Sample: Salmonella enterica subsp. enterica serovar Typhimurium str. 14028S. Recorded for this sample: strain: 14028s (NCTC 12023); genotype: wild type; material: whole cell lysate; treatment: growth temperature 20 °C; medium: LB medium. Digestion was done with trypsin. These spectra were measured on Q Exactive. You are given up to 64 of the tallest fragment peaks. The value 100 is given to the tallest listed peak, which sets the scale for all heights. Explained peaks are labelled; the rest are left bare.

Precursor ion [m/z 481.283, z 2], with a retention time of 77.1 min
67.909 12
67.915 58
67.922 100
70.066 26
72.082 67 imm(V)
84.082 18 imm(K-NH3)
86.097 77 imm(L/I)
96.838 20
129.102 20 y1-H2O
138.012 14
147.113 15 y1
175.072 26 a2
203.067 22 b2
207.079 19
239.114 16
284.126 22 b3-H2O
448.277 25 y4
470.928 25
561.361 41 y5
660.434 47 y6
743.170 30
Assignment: DSVVITLSK [99%]
Modified residues: none; Theoretical neutral mass: 960.5492 Da; Explained intensity: 54%; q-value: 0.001; Precursor neutral mass: 960.551 Da